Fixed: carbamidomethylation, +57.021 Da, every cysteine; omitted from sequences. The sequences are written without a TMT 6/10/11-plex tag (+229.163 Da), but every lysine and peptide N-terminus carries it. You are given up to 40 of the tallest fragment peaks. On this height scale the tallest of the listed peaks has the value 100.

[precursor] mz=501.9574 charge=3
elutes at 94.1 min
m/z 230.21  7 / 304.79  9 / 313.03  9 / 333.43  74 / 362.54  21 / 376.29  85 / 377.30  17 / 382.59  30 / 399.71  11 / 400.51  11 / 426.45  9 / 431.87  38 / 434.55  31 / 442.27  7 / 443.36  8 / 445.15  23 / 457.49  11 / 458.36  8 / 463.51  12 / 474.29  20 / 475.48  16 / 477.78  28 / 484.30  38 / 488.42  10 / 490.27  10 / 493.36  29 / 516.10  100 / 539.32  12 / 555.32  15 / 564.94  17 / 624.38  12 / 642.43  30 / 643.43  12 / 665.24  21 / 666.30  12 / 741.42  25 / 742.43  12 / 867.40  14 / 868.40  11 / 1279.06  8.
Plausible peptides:
#1 VLISVGS[+79.9663]YK - almost certain
Formula: C61[13C]8H117N12[15N]2O20P
Precursor mass error: -0.8 ppm
Protein: Guanine nucleotide exchange protein SMCR8 (SMCR8, Q8TEV9)
Location: 411-419
Organism: Homo sapiens
What each peak is: 304.79 y3-H3PO4++, 333.43 y4-H3PO4++, 376.29 y1, 377.30 y1 isotope, 382.59 y4++, 399.71 b6++, 426.45 y6-H3PO4++, 431.87 y5++, 434.55 b7-H3PO4++, 442.27 b2, 474.29 b7-H2O++, 516.10 b8-H3PO4++, 539.32 y2, 555.32 b3, 564.94 b8++, 624.38 b4-H2O, 642.43 b4, 643.43 b4 isotope, 741.42 b5, 742.43 b5 isotope

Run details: Source organism: Homo sapiens. Conditions of this sample: strain: HEK293T; material: cells; extract: phosphopeptide enrichment (Fe-NTA); fraction: 1. enzyme=trypsin. The fragmentation method was CID, and the measurements were made on Orbitrap Fusion Lumos. MS2 resolution: low (0.5 m/z tolerance).